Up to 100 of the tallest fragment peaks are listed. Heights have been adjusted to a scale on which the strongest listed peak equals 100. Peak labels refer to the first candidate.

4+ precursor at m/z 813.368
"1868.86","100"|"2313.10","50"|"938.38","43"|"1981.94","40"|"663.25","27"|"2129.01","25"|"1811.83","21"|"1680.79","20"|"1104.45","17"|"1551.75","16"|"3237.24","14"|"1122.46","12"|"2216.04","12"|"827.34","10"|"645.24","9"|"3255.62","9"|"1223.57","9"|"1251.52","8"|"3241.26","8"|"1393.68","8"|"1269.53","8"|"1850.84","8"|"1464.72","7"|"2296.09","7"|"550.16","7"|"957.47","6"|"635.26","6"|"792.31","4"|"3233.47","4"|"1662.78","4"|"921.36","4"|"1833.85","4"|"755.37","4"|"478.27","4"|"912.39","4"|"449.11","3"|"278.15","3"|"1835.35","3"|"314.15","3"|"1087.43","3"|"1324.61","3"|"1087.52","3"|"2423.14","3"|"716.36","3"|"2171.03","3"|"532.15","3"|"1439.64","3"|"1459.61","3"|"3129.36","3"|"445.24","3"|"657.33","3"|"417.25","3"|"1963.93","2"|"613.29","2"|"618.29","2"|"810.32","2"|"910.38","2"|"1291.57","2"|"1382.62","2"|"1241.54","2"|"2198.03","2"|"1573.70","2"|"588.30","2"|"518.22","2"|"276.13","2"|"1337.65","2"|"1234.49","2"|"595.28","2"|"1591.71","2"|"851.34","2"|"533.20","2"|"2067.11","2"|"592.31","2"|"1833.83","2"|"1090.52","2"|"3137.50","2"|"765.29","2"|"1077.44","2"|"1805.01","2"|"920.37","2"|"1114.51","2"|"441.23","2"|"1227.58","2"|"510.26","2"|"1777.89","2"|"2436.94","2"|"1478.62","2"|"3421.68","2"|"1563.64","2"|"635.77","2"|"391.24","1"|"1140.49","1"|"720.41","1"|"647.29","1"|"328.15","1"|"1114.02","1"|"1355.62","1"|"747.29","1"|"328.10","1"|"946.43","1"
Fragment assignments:
- y2, 278.15
- y3, 391.24
- y4, 478.27
- y5, 592.31
- y6, 755.37
- y8, 957.47
- y10, 1223.57
- y12, 1393.68
- y13, 1464.72
- y14, 1551.75
- y15, 1680.79
- y16, 1811.83
- y17, 1868.86
- y18, 1981.94
- y19, 2129.01
- y20, 2216.04
- y21, 2313.10
- b3, 449.11
- b4, 550.16
- b5, 663.25
- b6, 810.32
- b7, 938.38
- b9, 1122.46
- b10, 1269.53
- b11, 1382.62
- b12, 1439.64
- y15-H2O, 1662.78
- y17-H2O, 1850.84
- y18-H2O, 1963.93
- y20-H2O, 2198.03
- y21-NH3, 2296.09
- y22-H2O, 2423.14
- b4-H2O, 532.15
- b5-H2O, 645.24
- b6-H2O, 792.31
- b7-H2O, 920.37
- b9-H2O, 1104.45
- b10-H2O, 1251.52
- a7, 910.38
- a10, 1241.54
- int FQ, 276.13
- int PET, 328.15
- int PETL, 441.23
- int PSFI, 445.24
- int PETLF, 588.30
- int PETLFQ, 716.36
Plausible peptides: {"C(+119.00)PETLFQPSFIGMESAGIHETTYNSIMK": "strong, 85%"}
PTMs: cysteinylation on C1
Molecular formula: C141H216N34O46S4
Intensity explained: 77%
Precursor neutral mass: 3249.443 Da
Order not shown by the fragments: C1-E3, G17-I18, H19-E20, M27-K28

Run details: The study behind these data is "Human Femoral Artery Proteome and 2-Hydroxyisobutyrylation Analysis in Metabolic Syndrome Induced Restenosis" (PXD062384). Sample from Homo sapiens. The enzyme used for digestion was trypsin. Data acquired on timsTOF Pro. Peaks come from MaxQuant's processed lists, in which most multiply charged fragments are given as 1+.